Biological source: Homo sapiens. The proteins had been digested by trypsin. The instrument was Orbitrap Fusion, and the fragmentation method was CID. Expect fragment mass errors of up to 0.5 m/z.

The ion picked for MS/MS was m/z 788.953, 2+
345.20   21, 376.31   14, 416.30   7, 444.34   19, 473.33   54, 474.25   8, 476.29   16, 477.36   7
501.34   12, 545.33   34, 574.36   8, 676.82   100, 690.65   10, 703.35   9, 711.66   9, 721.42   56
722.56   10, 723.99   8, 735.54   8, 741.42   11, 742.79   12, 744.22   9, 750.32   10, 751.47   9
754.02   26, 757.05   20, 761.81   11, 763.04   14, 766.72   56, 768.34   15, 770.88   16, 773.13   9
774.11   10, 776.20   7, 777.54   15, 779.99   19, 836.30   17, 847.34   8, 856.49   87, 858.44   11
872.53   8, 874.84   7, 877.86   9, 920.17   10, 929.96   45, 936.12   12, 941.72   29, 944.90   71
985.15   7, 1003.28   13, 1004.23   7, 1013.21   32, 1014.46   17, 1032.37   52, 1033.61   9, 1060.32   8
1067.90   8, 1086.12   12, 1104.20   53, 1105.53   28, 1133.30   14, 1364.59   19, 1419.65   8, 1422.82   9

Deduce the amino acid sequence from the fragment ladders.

Precursor m/z = 788.953, charge = 2+, neutral mass = 1575.891 Da.

Take water plus a proton (19.018) as the start and read the y series from the C-terminus:
y1 376.31: +357.29 = K(+229.16)
y2 473.33: +97.02 = P
y3 574.36: +101.03 = T
y4 721.42: +147.06 = F
Remaining mass between the last y ion and MH+: 855.48 = residues left unassigned

We read the b series from the N-terminus, starting from a proton (1.007):
b1 345.20: +344.19 = D with the terminal +229.16
b2 444.34: +99.14 = V
b3 545.33: +100.99 = T
b5 741.42: +196.09 = a gap that may be P + V (this step gives no order)
b6 856.49: +115.07 = D

Putting the steps together: [TMT6plex]-DVT<gap 196.09>DFTPK[TMT6plex]. This is not a full sequence.

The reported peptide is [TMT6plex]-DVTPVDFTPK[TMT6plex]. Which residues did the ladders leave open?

Gap 196.09 -> PV (196.121)
The whole peptide comes to 1575.891 Da, against 1575.891 measured.

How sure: secure, 99%
Peak assignments:
- y1, 376.31
- y2, 473.33
- y3, 574.36
- y4, 721.42
- b1, 345.20
- b2, 444.34
- b3, 545.33
- b5, 741.42
- b6, 856.49
- a2, 416.30
- precursor-H2O++, 779.99
- y2 M+1, 474.25
- y4 M+1, 722.56